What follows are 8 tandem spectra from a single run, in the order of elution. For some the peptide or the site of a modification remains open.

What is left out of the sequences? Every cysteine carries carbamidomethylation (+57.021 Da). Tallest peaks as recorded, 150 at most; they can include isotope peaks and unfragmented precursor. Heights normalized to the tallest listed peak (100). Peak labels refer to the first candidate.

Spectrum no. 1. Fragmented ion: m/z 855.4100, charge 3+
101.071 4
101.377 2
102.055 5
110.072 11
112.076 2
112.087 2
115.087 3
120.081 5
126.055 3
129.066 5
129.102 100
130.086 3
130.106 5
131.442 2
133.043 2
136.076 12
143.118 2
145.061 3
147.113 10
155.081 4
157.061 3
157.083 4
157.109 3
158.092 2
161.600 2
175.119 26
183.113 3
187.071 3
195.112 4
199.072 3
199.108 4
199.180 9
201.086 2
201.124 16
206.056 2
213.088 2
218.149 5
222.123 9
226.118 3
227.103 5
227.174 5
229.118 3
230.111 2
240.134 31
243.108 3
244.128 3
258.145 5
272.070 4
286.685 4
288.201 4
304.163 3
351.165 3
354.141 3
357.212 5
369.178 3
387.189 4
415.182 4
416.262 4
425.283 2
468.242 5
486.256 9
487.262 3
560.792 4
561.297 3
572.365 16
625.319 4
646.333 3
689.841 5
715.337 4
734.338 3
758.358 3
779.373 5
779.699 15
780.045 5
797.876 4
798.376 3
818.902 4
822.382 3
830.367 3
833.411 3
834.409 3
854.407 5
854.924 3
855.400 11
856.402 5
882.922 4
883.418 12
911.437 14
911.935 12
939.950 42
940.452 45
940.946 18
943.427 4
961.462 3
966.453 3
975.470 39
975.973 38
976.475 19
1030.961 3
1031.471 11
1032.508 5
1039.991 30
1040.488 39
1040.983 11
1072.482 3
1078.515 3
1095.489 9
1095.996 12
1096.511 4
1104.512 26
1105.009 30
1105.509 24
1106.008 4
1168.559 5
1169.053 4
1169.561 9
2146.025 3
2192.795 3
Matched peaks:
mz,ion
101.07,imm Q
102.06,imm E
112.09,imm R-NH3
129.07,AG internal
136.08,imm Y
157.11,y1-H2O+
158.09,y1-NH3+
175.12,y1+
201.09,EA internal
201.12,a2+
229.12,b2+
240.13,EK-H2O internal
243.11,AGGG internal
258.15,EK internal
286.69,y4++
288.20,y2+
357.21,b3+
369.18,EKE-H2O internal
387.19,EKE internal
416.26,y3+
468.24,b4-H2O+
486.26,b4+
487.26,b4+ isotope
560.79,y9++
561.30,y9++ isotope
572.37,y4+
625.32,y10++
689.84,y11++
779.37,y21+++
797.88,y13++
798.38,y13++ isotope
882.92,y15++
911.44,y16++
911.94,y16++ isotope
939.95,y17++
940.45,y17++ isotope
940.95,y17++ 2nd isotope
966.45,y18-H2O++
975.47,y18++
975.97,y18++ isotope
976.48,y18++ 2nd isotope
1031.47,y19-NH3++
1032.51,y8-NH3+
1039.99,y19++
1040.49,y19++ isotope
1040.98,y19++ 2nd isotope
1104.51,y20++
1105.01,y20++ isotope
1105.51,y20++ 2nd isotope
1106.01,y20++ 3rd isotope
1168.56,y21++
1169.05,y21++ isotope
1169.56,y21++ 2nd isotope
ID: VEKEEAGGGISEEEAAQYDRQIR (secure, 99%)

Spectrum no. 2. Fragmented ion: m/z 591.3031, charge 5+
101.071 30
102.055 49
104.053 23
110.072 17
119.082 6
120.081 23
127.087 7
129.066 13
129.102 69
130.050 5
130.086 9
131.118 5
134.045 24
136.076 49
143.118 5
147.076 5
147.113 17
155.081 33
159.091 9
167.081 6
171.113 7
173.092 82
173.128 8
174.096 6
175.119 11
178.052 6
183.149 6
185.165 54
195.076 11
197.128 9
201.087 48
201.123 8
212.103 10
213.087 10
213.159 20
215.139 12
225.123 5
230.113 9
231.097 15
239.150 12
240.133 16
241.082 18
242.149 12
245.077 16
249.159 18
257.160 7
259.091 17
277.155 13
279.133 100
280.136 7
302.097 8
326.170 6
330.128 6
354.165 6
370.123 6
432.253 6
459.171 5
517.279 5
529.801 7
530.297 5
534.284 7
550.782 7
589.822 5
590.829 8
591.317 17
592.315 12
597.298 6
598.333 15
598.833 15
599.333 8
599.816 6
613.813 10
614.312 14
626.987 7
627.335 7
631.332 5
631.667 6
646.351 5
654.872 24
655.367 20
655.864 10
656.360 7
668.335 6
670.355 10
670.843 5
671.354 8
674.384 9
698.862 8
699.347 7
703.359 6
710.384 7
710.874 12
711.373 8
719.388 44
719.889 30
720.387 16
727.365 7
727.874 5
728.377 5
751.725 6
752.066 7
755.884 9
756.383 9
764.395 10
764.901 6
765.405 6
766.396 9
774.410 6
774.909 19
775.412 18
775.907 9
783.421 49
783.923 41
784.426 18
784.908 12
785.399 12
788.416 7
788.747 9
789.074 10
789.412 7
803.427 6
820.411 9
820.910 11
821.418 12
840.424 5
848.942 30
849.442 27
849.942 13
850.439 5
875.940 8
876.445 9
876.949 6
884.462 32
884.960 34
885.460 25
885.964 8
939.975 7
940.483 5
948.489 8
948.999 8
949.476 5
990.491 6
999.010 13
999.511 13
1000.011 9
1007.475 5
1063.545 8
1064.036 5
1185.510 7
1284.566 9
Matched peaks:
mz,ion
101.07,imm Q
102.06,imm E
104.05,imm M
110.07,imm H
129.10,y1-H2O+
130.09,y1-NH3+
147.11,y1+
173.09,a2+
174.10,a2+ isotope
201.09,b2+
330.13,b3+
432.25,y3+
459.17,b4+
529.80,y8++
598.33,y9++
598.83,y9++ isotope
599.33,y9++ 2nd isotope
646.35,y10-NH3++
654.87,y10++
674.38,y5+
710.38,y11-H2O++
710.87,y11-NH3++
711.37,y11-NH3++ isotope
719.39,y11++
719.89,y11++ isotope
720.39,y11++ 2nd isotope
751.73,y18+++
752.07,y18+++ isotope
774.41,y12-H2O++
774.91,y12-NH3++
775.41,y12-NH3++ isotope
775.91,y12-NH3++ 2nd isotope
783.42,y12++
783.92,y12++ isotope
784.43,y12++ 2nd isotope
803.43,y6+
840.42,y13-NH3++
848.94,y13++
849.44,y13++ isotope
849.94,y13++ 2nd isotope
850.44,y13++ 3rd isotope
875.94,y14-NH3++
876.45,y14-NH3++ isotope
876.95,y14-NH3++ 2nd isotope
884.46,y14++
884.96,y14++ isotope
885.46,y14++ 2nd isotope
885.96,y14++ 3rd isotope
939.98,y15-NH3++
940.48,y15-NH3++ isotope
948.49,y15++
949.00,y15++ isotope
990.49,y16-NH3++
999.01,y16++
999.51,y16++ isotope
1000.01,y16++ 2nd isotope
ID: AEEEIQKQTQAMQELHRVELEREK (secure, 99%)

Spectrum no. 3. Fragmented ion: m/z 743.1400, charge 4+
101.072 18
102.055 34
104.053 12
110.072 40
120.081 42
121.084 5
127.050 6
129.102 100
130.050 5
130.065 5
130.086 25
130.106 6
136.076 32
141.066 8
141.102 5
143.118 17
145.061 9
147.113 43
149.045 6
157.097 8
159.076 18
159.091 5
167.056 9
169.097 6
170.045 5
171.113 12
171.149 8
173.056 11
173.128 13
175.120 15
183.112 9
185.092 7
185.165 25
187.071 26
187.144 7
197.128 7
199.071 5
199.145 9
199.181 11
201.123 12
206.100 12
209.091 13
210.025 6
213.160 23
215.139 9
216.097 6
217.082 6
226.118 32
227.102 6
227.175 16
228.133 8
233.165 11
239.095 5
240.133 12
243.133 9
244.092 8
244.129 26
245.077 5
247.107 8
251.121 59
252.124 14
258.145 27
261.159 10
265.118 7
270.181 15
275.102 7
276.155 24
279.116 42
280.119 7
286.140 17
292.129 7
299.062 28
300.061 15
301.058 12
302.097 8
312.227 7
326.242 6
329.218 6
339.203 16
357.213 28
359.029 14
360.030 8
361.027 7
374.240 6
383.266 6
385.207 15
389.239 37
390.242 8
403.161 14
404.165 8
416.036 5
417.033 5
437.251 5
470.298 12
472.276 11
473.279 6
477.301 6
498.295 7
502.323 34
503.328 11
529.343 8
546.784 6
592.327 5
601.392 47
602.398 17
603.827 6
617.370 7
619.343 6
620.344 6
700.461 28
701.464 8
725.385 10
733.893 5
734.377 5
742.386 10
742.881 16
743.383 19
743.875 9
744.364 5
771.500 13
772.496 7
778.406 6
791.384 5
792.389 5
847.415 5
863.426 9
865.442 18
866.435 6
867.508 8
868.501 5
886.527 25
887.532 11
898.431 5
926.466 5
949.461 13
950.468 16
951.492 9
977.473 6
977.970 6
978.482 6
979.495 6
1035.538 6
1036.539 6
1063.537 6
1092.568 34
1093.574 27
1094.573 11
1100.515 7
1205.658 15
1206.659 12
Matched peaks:
mz,ion
102.06,imm E
110.07,imm H
120.08,imm F
121.08,imm F isotope
129.10,y1-H2O+
130.09,y1-NH3+
147.11,y1+
216.10,ASG internal
226.12,b2-H2O+
227.10,b2-NH3+
244.13,b2+
258.15,y2-H2O+
270.18,AVV internal
276.16,y2+
286.14,DAV internal
302.10,DGE internal
312.23,VVI internal
326.24,VIL internal
329.22,a3+
339.20,b3-H2O+
357.21,b3+
383.27,AVVI internal
385.21,DAVV internal
389.24,y3+
390.24,y3+ isotope
470.30,b4+
502.32,y4+
503.33,y4+ isotope
601.39,y5+
602.40,y5+ isotope
617.37,b5+
700.46,y6+
701.46,y6+ isotope
771.50,y7+
867.51,b7+
886.53,y8+
887.53,y8+ isotope
ID: DKIIFLHGKVNEASGDGDGEDAVVILEK as its M+1 isotope (probable, 85%); other (outside chance, 15%)

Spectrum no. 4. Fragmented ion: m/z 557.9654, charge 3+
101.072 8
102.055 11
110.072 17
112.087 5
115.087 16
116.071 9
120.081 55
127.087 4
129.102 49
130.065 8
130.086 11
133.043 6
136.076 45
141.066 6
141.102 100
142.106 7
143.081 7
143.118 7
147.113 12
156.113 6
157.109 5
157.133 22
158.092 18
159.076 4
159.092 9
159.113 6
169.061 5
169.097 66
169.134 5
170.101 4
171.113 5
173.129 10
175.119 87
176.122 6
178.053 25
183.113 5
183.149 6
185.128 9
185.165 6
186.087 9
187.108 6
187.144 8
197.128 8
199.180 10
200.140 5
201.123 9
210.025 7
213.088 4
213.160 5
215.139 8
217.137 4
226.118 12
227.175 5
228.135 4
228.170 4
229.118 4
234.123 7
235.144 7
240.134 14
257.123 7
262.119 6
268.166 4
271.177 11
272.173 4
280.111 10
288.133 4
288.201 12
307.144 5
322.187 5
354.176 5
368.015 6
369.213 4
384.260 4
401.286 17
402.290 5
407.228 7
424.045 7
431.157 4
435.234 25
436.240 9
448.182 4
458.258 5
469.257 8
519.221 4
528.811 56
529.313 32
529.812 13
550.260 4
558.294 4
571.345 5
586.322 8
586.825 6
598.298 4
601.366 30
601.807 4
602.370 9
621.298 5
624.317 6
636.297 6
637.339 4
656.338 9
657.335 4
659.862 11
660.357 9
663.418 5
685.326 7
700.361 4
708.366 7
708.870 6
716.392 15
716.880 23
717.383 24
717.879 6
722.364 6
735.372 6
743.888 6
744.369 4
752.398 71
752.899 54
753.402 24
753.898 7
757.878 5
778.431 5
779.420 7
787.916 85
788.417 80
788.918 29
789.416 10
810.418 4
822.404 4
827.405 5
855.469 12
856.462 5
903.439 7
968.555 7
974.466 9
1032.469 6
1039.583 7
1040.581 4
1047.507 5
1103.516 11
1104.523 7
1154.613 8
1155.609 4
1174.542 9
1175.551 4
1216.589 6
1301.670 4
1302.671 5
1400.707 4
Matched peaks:
mz,ion
102.06,imm E
112.09,imm R-NH3
115.09,AA-CO internal
120.08,imm F
141.10,a2+
142.11,a2+ isotope
143.08,AA internal
157.11,y1-H2O+
157.13,AI-CO internal
158.09,y1-NH3+
169.10,b2+
170.10,b2+ isotope
175.12,y1+
176.12,y1+ isotope
185.13,AI internal
186.09,AN internal
199.18,IL-CO internal
227.18,IL internal
234.12,NF-CO internal
240.13,b3+
257.12,AAN internal
262.12,NF internal
271.18,y2-NH3+
288.20,y2+
354.18,b4+
384.26,y3-NH3+
401.29,y3+
402.29,y3+ isotope
448.18,ANFD internal
528.81,y9++
529.31,y9++ isotope
529.81,y9++ 2nd isotope
586.32,y10++
586.83,y10++ isotope
601.37,y5+
602.37,y5+ isotope
636.30,b12++
659.86,y11++
708.37,y12-NH3++
708.87,y12-NH3++ isotope
716.39,y6+
716.88,y12++
717.38,y12++ isotope
717.88,y12++ 2nd isotope
743.89,y13-NH3++
752.40,y13++
752.90,y13++ isotope
753.40,y13++ 2nd isotope
753.90,y13++ 3rd isotope
787.92,y14++
788.42,y14++ isotope
788.92,y14++ 2nd isotope
789.42,y14++ 3rd isotope
855.47,y7-NH3+
968.56,y8-NH3+
1039.58,y9-NH3+
1040.58,y9-NH3+ isotope
1154.61,y10-NH3+
1155.61,y10-NH3+ isotope
1301.67,y11-NH3+
1302.67,y11-NH3+ isotope
ID: PAANFDAIRDAEILR (secure, 99%)

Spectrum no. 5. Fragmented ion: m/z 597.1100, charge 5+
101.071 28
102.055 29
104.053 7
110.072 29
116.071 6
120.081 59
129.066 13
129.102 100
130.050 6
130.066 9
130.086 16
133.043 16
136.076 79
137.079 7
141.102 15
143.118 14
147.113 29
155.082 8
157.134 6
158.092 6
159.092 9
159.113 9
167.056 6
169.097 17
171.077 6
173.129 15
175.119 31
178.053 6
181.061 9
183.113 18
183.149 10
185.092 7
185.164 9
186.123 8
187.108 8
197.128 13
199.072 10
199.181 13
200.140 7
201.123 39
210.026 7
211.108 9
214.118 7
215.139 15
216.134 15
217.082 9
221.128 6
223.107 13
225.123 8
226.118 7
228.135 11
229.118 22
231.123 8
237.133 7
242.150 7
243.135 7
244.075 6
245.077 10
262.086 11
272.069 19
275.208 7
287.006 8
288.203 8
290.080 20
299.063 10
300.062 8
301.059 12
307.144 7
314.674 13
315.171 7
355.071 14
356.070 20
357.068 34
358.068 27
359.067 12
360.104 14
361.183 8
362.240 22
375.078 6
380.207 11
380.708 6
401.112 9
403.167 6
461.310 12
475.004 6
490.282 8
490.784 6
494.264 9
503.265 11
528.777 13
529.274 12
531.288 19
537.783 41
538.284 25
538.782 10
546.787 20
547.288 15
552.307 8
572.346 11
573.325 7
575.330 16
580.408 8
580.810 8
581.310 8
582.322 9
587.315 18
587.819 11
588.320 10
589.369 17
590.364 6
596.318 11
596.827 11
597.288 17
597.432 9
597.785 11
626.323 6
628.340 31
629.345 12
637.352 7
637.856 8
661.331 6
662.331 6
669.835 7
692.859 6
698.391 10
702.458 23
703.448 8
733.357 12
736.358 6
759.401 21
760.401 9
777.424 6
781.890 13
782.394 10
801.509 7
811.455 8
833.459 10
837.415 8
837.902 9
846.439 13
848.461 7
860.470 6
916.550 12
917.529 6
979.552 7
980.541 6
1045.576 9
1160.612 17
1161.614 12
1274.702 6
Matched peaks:
mz,ion
101.07,imm Q
102.06,a1+
110.07,imm H
129.10,y1-H2O+
130.09,y1-NH3+
133.04,imm C(cam)
147.11,y1+
197.13,y5+++
201.12,a2+
211.11,b2-H2O+
229.12,b2+
275.21,y2+
360.10,DED internal
362.24,y3+
380.21,b7-H2O++
380.71,b7-H2O++ isotope
403.17,CEI internal
461.31,y4+
494.26,b9-H2O++
503.27,b9++
537.78,b10-H2O++
538.28,b10-H2O++ isotope
538.78,b10-H2O++ 2nd isotope
546.79,b10++
547.29,b10++ isotope
572.35,y5-NH3+
575.33,b5-H2O+
580.81,y10++
581.31,y10++ isotope
587.32,b11-H2O++
587.82,b11-H2O++ isotope
588.32,b11-H2O++ 2nd isotope
589.37,y5+
628.34,y11-H2O++
637.35,y11++
637.86,y11++ isotope
692.86,y12-H2O++
702.46,y6+
777.42,b7+
781.89,y13++
782.39,y13++ isotope
801.51,y7+
837.42,y14-NH3++
916.55,y8+
1045.58,y9+
1160.61,y10+
1161.61,y10+ isotope
ID: EVVKHPSVESVVQCEIDEDVIQVSKK as its M+1 isotope (uncertain, 50%); EVVKHPSVESVVQ(deam)CEIDEDVIQVSKK (uncertain, 40%)
A deamidated peptide is hard to tell from a heavier isotope of the unmodified one.

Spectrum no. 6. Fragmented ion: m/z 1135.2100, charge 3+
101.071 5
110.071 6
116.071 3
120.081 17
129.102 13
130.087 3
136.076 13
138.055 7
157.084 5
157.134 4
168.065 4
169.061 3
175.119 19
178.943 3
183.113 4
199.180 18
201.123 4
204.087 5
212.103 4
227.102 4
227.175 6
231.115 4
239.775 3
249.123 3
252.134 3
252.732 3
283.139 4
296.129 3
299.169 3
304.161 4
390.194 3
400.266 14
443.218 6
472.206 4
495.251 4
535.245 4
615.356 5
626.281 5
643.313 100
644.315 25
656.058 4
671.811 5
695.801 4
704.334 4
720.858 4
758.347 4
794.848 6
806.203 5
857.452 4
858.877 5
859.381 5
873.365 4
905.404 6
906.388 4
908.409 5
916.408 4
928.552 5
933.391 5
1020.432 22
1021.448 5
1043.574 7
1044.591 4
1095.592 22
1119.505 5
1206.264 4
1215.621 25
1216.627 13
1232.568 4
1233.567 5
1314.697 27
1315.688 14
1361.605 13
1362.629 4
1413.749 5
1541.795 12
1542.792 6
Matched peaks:
mz,ion
101.07,imm Q
120.08,imm F
175.12,y1+
199.18,a2+
227.18,b2+
304.16,y2+
472.21,DQVE internal
626.28,y5-NH3+
643.31,y5+
644.32,y5+ isotope
758.35,y6+
905.40,y7+
1020.43,y8+
1119.51,y9+
1232.57,y10+
1233.57,y10+ isotope
1361.61,y11+
ID: LLPERKEVEETDEMDQVELVDFDPNQER as its M+1 isotope (probable, 90%)

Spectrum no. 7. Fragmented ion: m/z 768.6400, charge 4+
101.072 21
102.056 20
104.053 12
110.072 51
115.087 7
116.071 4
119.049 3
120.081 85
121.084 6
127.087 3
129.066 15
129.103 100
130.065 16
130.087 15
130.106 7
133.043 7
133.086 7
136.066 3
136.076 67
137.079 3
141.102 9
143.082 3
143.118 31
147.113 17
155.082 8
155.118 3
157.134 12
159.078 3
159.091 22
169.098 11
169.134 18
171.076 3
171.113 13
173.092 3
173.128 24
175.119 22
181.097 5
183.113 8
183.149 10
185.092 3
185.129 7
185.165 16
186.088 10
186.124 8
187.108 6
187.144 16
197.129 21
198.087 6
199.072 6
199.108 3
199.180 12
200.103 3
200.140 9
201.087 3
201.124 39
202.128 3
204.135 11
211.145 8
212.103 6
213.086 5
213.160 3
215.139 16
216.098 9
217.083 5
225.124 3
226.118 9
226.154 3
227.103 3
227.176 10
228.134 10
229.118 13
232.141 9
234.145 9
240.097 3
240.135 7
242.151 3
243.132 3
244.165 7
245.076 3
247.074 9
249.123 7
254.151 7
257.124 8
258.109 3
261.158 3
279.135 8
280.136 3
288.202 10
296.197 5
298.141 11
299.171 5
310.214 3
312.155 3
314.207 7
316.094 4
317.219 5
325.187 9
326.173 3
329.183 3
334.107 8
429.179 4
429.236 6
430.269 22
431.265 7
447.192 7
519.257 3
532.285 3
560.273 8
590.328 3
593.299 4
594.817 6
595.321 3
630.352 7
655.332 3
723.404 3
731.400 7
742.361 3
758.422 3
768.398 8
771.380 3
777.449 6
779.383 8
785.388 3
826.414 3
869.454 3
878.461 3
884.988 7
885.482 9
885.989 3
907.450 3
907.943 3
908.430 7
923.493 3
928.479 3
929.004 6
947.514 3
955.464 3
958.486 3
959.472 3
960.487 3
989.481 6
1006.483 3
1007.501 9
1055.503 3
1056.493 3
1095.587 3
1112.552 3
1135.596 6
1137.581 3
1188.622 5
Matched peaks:
mz,ion
101.07,imm Q
102.06,imm E
104.05,imm M
120.08,imm F
121.08,imm F isotope
129.10,y1-H2O+
130.09,y1-NH3+
130.11,y1-H2O+ isotope
133.04,imm C(cam)
136.08,imm Y
137.08,imm Y isotope
147.11,y1+
186.12,y2-H2O+
187.11,y2-NH3+
204.14,y2+
242.15,IAG internal
247.07,b2+
257.12,AGQ internal
296.20,SLL-H2O internal
299.17,GQI internal
314.21,SLL internal
316.09,b3-H2O+
317.22,y3+
329.18,INT internal
334.11,b3+
429.18,b4-H2O+
429.24,DSLL internal
431.27,y4+
447.19,b4+
560.27,b5+
630.35,y6+
731.40,y7+
878.46,y8+
907.45,y15++
907.94,y15++ isotope
1006.48,y17-NH3++
1007.50,y9+
1135.60,y10+
ID: MDSLLIAGQINTYCQNIKEFTAQNLGK as its M+1 isotope (probable, 90%)

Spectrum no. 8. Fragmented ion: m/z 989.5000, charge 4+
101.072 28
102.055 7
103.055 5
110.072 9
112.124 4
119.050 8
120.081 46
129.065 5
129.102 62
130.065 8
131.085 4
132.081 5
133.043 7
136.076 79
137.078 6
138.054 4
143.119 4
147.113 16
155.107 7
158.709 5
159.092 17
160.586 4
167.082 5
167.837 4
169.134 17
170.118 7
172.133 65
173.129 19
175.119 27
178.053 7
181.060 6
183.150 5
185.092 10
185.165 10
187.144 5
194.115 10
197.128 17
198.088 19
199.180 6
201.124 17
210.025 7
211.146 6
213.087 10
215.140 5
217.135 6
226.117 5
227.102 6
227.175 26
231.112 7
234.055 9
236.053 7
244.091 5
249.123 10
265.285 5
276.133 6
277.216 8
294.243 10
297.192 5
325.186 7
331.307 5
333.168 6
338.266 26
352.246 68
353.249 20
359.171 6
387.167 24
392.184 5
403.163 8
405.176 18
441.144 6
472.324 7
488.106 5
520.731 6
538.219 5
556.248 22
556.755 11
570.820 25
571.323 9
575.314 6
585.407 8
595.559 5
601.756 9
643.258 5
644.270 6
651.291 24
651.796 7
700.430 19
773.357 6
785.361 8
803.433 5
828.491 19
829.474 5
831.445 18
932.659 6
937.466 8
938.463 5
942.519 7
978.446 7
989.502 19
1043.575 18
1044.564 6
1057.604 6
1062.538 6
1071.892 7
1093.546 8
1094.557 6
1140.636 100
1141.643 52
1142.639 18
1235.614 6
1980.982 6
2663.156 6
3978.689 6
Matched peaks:
mz,ion
101.07,imm Q
102.06,a1+
120.08,imm F
136.08,imm Y
137.08,imm Y isotope
175.12,y1+
249.12,a2+
387.17,b3-H2O+
405.18,b3+
472.32,y4+
570.82,y10++
571.32,y10++ isotope
585.41,y5+
700.43,y6+
828.49,y7+
989.50,p++++
1043.58,y9+
1062.54,b18-NH3++
1140.64,y10+
1141.64,y10+ isotope
1142.64,y10+ 2nd isotope
ID: EFQLGESVKYFLDN(deam)LDKLGEPDYIPSQQDILLAR (uncertain, 45%); EFQLGESVKYFLDNLDKLGEPDYIPSQQDILLAR as its M+1 isotope (outside chance, 15%); other (uncertain, 40%)
A deamidated peptide is hard to tell from a heavier isotope of the unmodified one.

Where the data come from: Biological source: Homo sapiens. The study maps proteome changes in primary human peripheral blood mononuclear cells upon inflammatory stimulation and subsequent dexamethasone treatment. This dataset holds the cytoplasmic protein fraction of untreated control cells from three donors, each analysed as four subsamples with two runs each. Recorded for this sample: material: peripheral blood mononuclear cells; treatment: untreated control; extract: cytoplasmic proteins; method: LC-MS/MS, Q Exactive. The proteins underwent trypsin digestion. Fragmentation type: HCD.